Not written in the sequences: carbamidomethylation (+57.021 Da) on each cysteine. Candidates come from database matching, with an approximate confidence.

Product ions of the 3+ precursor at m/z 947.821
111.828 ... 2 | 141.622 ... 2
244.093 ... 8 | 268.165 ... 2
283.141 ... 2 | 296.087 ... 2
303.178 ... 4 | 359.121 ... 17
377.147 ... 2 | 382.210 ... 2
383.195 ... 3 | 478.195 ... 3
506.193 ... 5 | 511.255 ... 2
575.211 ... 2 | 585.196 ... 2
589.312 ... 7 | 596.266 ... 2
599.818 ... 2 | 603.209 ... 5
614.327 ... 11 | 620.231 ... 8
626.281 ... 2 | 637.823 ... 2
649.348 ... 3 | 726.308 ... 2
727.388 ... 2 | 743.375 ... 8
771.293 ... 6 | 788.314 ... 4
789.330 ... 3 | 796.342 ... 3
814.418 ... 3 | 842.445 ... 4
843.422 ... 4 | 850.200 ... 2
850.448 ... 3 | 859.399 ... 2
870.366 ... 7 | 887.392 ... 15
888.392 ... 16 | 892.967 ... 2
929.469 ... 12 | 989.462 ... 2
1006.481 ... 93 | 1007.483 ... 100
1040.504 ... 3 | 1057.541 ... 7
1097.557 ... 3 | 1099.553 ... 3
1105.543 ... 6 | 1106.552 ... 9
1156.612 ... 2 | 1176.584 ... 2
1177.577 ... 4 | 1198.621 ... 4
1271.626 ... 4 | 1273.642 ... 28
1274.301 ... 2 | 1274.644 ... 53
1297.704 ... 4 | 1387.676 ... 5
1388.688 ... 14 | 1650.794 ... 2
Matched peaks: 929.469 y8 | 614.327 y5 | 743.375 y6 | 589.312 b5 | 1057.541 y9 | 1105.543 b21-H2O²⁺ | 1297.704 b12 | 1271.626 y11 | 842.445 y7 | 1198.621 b11 | 303.178 y2 | 843.422 b16²⁺ | 1040.504 y9-NH3 | 649.348 b12²⁺ | 1099.553 b10 | 814.418 b7 | 599.818 b11²⁺ | 892.967 b17²⁺ | 727.388 b14-H2O²⁺ | 1156.612 y10
ID: DRAVFPQN(deam)GLVVSSVDVQSVEPVDQR (confidence 0.95)
Mods: deamidation on N8; Formula: C122H197N35O43; Intensity explained: 17%; Source protein: Major vault protein (Mvp, Q9EQK5); Location: 624-649; Residues whose order the peaks leave open: D1-F5, P6-Q7, N8-L10, S13-V15, P22-D24, Q25-R26

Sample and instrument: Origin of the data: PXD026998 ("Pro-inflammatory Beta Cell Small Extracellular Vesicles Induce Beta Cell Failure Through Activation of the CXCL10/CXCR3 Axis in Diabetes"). Sample organism: Mus musculus. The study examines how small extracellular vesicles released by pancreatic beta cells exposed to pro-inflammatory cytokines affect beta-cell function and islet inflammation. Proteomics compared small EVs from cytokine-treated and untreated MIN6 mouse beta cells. Experimental condition: strain: MIN6; material: small extracellular vesicles from beta cells; treatment: pro-inflammatory cytokines. Protease used: trypsin. The peptide ions were fragmented by HCD; the mass spectrometer was Orbitrap Fusion Lumos.